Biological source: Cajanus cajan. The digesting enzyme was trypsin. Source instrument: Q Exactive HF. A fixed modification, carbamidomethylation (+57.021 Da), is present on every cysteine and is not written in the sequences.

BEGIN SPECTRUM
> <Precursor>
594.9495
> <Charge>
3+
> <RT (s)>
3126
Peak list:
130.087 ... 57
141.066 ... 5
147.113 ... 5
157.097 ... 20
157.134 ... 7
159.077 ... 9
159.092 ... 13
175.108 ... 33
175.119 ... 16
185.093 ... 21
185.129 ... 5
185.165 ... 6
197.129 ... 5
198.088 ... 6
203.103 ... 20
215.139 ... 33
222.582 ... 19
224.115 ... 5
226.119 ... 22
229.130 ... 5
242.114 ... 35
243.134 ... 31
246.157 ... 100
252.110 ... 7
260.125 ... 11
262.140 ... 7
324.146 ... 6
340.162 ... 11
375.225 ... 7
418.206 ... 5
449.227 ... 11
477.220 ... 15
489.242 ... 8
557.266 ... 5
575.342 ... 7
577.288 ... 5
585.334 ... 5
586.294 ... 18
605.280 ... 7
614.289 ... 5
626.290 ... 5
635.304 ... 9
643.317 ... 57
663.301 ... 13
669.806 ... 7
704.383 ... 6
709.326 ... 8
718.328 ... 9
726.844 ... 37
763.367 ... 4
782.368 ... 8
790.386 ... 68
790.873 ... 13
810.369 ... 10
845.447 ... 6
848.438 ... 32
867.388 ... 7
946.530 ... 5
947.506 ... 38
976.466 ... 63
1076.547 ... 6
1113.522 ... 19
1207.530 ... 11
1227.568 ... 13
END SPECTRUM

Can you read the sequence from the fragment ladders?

Precursor: m/z 594.9495; charge: 3+; neutral mass: 1781.827 Da.

y ions read from the C-terminal end; the starting point is water plus a proton (19.018):
y1 175.119: +156.101 = R
y2 246.157: +71.038 = A
y4 418.206: +172.049 = a mass that would fit D + G
y5 489.242: +71.036 = A
y6 586.294: +97.052 = P
y7 643.317: +57.023 = G
y8 790.386: +147.069 = F
y9 976.466: +186.080 = W
y10 1113.522: +137.056 = H
y11 1227.568: +114.046 = N
Beyond the last y ion, up to the whole peptide (MH+): 555.27 = an unresolved gap

b series, read from the N-terminus, beginning at a proton (1.007):
b2 203.103: +202.096 = a mass that would fit A + M, or T + T
b3 260.125: +57.022 = G

From b 260.125, y 1227.568 and the neutral mass: 296.15 = an unresolved gap

Sequence with mass gaps: {202.096}G{296.15}NHWFGPA{172.049}AR.

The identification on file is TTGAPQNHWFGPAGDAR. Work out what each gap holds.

Gap 202.096 -> TT (202.095)
Gap 296.15 -> APQ (296.148)
Gap 172.049 -> GD (172.048)
Whole peptide: calculated 1781.823 Da, measured 1781.827.

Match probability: 99%
Peak assignments:
175.119: y1 +R
246.157: y2 +A
418.206: y4 +GD
489.242: y5 +A
586.294: y6 +P
643.317: y7 +G
790.386: y8 +F
976.466: y9 +W
1113.522: y10 +H
557.266: y10^2+
1227.568: y11 +N
614.289: y11^2+
726.844: y13^2+ +PQ
790.873: y15^2+ +GA
203.103: b2 +TT
260.125: b3 +G
229.130: y2-17
626.290: y7-17
605.280: y11-18^2+
669.806: y12-17^2+
718.328: y13-17^2+
185.093: b2-18
242.114: b3-18
175.108: a2
141.066: int. TG-18
159.077: int. TG
224.115: int. NH-28
226.119: int. PQ
252.110: int. NH
324.146: int. HW
340.162: int. PQN
477.220: int. PQNH
663.301: int. PQNHW
810.369: int. PQNHWF
159.092: imm. W